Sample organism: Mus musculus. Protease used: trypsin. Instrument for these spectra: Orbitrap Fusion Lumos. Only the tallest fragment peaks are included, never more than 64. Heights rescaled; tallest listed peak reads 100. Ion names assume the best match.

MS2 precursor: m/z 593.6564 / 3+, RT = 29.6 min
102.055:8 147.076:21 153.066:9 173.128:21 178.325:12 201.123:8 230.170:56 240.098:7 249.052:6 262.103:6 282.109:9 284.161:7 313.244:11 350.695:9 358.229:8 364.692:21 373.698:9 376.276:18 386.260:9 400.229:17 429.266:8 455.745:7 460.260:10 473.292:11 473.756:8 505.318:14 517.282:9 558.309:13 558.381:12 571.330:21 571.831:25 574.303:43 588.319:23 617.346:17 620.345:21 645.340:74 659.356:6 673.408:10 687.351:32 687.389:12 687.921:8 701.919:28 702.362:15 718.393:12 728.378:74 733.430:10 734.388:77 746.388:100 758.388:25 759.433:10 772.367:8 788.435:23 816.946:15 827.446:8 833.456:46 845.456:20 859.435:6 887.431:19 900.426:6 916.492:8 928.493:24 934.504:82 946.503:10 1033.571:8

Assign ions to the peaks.
147.076 y1 | 262.103 y2 | 734.388 y4 | 833.456 y5 | 934.504 y6 | 1033.571 y7 | 460.260 b2 | 517.282 b3 | 574.303 b4 | 645.340 b5 | 746.388 b6 | 845.456 b7 | 946.503 b8 | 701.919 b10(2+) | 759.433 b11(2+) | 816.946 b12(2+) | 916.492 y6-H2O | 728.378 b6-H2O | 827.446 b7-H2O | 928.493 b8-H2O | 617.346 a5 | 718.393 a6 | 173.128 int. TV-CO | 201.123 int. TV | 473.292 int. K(+229.16)D | 558.381 int. TVK(+229.16) | 588.319 int. K(+229.16)DD | 673.408 int. TVK(+229.16)D | 687.389 int. VK(+229.16)DD | 102.055 imm. E | 230.170 intact tag

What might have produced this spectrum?
(+229.16)-TEGGATVTVK(+229.16)DDQ
ID confidence: 99%